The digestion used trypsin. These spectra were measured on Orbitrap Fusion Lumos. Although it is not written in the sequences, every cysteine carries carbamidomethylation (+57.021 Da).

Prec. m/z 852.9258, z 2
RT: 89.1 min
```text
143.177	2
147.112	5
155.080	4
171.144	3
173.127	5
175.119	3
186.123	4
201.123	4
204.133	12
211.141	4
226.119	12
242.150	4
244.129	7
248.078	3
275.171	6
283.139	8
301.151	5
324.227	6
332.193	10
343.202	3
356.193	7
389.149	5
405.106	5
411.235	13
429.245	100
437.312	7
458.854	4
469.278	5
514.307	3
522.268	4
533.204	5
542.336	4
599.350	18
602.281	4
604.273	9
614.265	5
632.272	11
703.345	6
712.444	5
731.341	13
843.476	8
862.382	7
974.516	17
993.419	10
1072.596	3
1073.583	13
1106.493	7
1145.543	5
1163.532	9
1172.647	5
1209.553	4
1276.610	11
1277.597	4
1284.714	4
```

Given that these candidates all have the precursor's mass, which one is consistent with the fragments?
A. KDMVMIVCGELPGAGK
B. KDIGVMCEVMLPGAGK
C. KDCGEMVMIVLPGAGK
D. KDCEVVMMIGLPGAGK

Best fit: D
The matched b and y ions number 9 for A, 9 for B, 9 for C and 21 for D.

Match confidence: 0.99
Peak labels: 147.112 = y1; 155.080 = internal PG; 186.123 = y2-H2O; 204.133 = y2; 226.119 = b2-H2O; 244.129 = b2; 275.171 = y3; 283.139 = internal PGAG; 332.193 = y4; 389.149 = internal CEV; 405.106 = internal DCE; 429.245 = y5; 533.204 = b4; 542.336 = y6; 599.350 = y7; 604.273 = a5; 614.265 = b5-H2O; 632.272 = b5; 703.345 = a6; 712.444 = y8; 731.341 = b6; 843.476 = y9; 862.382 = b7; 974.516 = y10; 993.419 = b8; 1073.583 = y11; 1106.493 = b9; 1163.532 = b10; 1172.647 = y12; 1276.610 = b11